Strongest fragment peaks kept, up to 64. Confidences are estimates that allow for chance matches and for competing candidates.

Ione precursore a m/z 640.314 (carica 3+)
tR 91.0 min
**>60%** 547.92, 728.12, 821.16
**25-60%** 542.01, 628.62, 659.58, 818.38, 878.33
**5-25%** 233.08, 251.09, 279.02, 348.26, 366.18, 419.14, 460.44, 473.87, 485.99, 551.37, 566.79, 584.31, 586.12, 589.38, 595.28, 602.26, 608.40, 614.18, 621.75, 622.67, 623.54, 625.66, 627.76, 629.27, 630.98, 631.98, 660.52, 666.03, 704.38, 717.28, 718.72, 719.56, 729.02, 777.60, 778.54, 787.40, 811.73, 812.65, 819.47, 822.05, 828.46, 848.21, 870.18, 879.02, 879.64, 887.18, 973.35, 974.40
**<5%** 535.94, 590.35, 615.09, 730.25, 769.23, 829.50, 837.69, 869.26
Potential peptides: {"YDSVHGQWKNDELTVK": "99%"}
PTMs: none
Molecular formula: C85H127N23O28
Peak labels: [(251.09, "a(2)"), (279.02, "b(2)"), (348.26, "b(3)-H2O"), (366.18, "b(3)"), (460.44, "y(4)"), (473.87, "y(8)^2"), (485.99, "y(12)^3"), (547.92, "y(14)^3"), (551.37, "b(9)^2"), (566.79, "y(9)^2"), (584.31, "b(5)-H2O"), (589.38, "y(5)"), (590.35, "y(5) isotope"), (602.26, "b(5)"), (608.40, "b(10)^2"), (630.98, "y(10)^2"), (659.58, "y(11)^2"), (666.03, "b(11)^2"), (704.38, "y(6)"), (728.12, "y(12)^2"), (777.60, "y(13)^2"), (787.40, "b(7)"), (818.38, "y(7)"), (819.47, "y(7) isotope"), (821.16, "y(14)^2"), (837.69, "b(14)^2"), (887.18, "b(15)^2"), (973.35, "b(8)"), (974.40, "b(8) isotope")]

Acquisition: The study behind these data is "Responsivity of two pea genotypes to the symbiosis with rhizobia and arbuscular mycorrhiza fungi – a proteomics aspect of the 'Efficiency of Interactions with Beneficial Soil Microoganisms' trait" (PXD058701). Sample source (organism): Lathyrus oleraceus. Sample conditions: strain: k-3358 (low responsive); material: root; treatment: Rhizobium leguminosarum bv. viciae RCAM 1026 + arbuscular mycorrhizal fungi; time: 4 weeks growth; medium: non-sterile soil. Protease: trypsin. These are CID spectra acquired on LTQ Orbitrap. The fragment scans are low resolution (about ±0.5 m/z).